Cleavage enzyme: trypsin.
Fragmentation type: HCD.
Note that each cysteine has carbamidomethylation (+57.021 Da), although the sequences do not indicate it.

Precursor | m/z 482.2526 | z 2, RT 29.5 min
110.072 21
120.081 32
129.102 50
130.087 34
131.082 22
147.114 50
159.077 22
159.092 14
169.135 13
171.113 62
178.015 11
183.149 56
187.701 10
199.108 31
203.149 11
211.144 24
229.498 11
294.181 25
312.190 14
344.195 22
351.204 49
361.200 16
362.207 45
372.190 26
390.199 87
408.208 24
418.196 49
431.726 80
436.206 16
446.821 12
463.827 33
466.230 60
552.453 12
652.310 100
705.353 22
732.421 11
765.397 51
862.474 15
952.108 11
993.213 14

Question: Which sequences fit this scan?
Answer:
1. TPLWN[Deamidated]GFK (near certain, 99%)

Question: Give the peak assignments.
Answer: 120.081 is F immonium, 129.102 is y1-H2O, 130.087 is y1-NH3, 147.114 is y1, 159.092 is W immonium, 171.113 is a2, 183.149 is int(PL-CO), 199.108 is b2, 211.144 is int(PL), 294.181 is y2, 312.190 is b3, 351.204 is y3, 431.726 is y7++, 466.230 is y4, 652.310 is y5, 765.397 is y6